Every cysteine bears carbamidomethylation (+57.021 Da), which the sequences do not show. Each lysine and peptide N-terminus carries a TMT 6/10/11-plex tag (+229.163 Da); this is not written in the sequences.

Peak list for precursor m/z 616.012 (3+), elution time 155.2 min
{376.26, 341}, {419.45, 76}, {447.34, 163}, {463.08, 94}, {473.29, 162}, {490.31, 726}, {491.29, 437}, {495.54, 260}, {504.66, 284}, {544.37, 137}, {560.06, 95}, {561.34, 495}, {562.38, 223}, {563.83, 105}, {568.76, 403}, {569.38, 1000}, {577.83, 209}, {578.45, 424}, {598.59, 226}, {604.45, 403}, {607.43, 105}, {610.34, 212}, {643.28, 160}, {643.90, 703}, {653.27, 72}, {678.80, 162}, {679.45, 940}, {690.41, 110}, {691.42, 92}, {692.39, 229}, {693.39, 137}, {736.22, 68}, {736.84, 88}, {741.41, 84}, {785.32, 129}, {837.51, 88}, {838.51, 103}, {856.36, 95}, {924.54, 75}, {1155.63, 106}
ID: VVYVFSTEMANK (prob. 99%)
PTMs: only the fixed ones
Formula: C79[13C]8H138N16[15N]2O23S
Monoisotopic mass: 1845.0112 Da
Explained intensity: 40%
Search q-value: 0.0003
Taxon: Homo sapiens
Measured neutral mass: 1845.014 Da
Order taken from the database: V1-V4, T7-E8
Fragment ions: {"376.26": "y1", "419.45": "b5 2+", "463.08": "b6 2+", "473.29": "y2-NH3", "490.31": "y2", "544.37": "y3-NH3", "561.34": "y3", "562.38": "y3 M+1", "568.76": "b8-H2O 2+", "577.83": "b8 2+", "610.34": "p-H2O 3+", "643.28": "b9 2+", "678.80": "b10 2+", "690.41": "b4", "692.39": "y4", "736.22": "b11 2+", "837.51": "b5", "924.54": "b6"}

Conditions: Sample: Homo sapiens. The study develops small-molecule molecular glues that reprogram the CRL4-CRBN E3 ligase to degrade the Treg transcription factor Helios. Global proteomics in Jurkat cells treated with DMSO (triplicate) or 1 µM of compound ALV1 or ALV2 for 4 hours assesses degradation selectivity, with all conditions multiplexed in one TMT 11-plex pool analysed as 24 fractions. The sample was digested using trypsin. Instrument and fragmentation method: Orbitrap Fusion Lumos, CID. Fragment m/z values are accurate only to about 0.5.